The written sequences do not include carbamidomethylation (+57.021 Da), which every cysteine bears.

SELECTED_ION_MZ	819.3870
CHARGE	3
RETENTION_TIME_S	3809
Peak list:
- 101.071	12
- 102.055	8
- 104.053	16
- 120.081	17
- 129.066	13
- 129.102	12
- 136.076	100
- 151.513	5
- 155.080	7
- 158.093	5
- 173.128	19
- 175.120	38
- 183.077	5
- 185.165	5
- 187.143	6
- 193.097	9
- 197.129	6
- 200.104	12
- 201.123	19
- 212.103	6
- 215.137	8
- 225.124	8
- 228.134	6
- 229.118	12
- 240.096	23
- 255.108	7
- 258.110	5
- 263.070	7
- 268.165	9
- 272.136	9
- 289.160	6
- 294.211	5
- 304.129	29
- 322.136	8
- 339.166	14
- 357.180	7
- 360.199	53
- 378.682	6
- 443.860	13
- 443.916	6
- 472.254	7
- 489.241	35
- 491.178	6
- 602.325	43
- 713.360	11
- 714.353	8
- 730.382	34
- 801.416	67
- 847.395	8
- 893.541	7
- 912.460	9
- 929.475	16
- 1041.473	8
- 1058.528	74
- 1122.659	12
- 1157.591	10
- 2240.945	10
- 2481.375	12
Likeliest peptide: ATLM(ox)DEVAMGYTVEQAQIEANR
Estimated confidence: 0.80
Other contenders: ATLMDEVAM(ox)GYTVEQAQIEANR (0.15)
The fragments leave the site open.
Matched peaks for the first candidate:
136.076 → imm. Y
1058.528 → y9
801.416 → y7
360.199 → y3
602.325 → y5
175.120 → y1
489.241 → y4
730.382 → y6
304.129 → internal-GYT-H2O
240.096 → internal-EQ-H2O
201.123 → internal-TV
173.128 → internal-TV-CO
104.053 → imm. M
929.475 → y8
101.071 → imm. Q
200.104 → internal-QA
229.118 → internal-EV
713.360 → y6-NH3
1157.591 → y10
272.136 → y2-NH3
268.165 → b3-H2O
912.460 → y8-NH3
847.395 → b8
215.137 → internal-TL
102.055 → imm. E
322.136 → internal-GYT
263.070 → internal-M(ox)D
357.180 → y6-NH3²⁺
155.080 → b2-H2O
187.143 → internal-TL-CO
491.178 → internal-M(ox)DEV
289.160 → y2
197.129 → internal-TL-H2O
158.093 → y1-NH3
258.110 → internal-EQ

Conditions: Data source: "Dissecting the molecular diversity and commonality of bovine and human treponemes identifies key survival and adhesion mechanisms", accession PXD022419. Sample conditions: material: cell pellet. Proteins were digested with trypsin. Instrument of acquisition: Q Exactive.